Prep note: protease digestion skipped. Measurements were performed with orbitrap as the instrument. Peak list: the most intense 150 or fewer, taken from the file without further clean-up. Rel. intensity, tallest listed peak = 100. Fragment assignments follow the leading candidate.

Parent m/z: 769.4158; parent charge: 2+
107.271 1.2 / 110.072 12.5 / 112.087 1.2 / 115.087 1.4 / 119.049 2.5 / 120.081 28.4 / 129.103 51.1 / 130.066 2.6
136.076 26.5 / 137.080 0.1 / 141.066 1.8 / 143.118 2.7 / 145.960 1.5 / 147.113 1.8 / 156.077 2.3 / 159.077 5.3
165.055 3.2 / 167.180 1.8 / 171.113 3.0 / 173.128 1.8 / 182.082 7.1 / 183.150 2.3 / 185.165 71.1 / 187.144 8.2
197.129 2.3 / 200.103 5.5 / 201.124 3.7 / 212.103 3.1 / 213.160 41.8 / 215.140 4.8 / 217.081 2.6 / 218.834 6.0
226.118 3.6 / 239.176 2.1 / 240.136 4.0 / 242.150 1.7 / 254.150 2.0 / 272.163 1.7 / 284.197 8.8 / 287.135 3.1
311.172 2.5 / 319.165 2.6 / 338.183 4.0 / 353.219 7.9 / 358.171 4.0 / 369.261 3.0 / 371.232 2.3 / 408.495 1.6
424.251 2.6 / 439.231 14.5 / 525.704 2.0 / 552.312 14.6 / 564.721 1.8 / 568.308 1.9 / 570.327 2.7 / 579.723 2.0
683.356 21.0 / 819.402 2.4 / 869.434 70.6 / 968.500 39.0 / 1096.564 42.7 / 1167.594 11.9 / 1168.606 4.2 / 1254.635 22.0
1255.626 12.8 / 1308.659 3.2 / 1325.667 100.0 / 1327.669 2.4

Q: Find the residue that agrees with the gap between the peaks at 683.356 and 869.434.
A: Spacing 186.078 -> tryptophan (W), residue mass 186.079.

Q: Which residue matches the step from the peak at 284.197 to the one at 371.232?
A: Subtraction gives 87.035, which matches the residue mass of serine (S) (87.032).

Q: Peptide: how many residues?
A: 13 amino acid residues.

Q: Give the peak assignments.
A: imm R-NH3 (112.09), imm Y (136.08), imm Y M+1 (137.08), int. AS-H2O (141.07), int. VA-CO (143.12), int. AS (159.08), int. VA (171.11), y1 (182.08), a2 (185.17), int. IT-CO (187.14), int. IT-H2O (197.13), int. AQ (200.10), b2 (213.16), int. IT (215.14), b3 (284.20), int. SAQ (287.14), y2 (338.18), b4-H2O (353.22), int. ASAQ (358.17), b4 (371.23), b5-H2O (424.25), y3 (439.23), y4 (552.31), b6 (570.33), y5 (683.36), y6 (869.43), y7 (968.50), y8 (1096.56), y9 (1167.59), y9 M+1 (1168.61), y10 (1254.64), y11-NH3 (1308.66), y11 (1325.67)

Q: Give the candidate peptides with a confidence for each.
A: IVASAQVWMITRY, 99%

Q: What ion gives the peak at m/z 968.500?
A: Assignment for m/z 968.500: y7, i.e. the last 7 residues (VWMITRY), charge 1+.

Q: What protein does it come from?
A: BOS complex subunit TMEM147 (TMEM147, Q9BVK8), residues 147 to 159.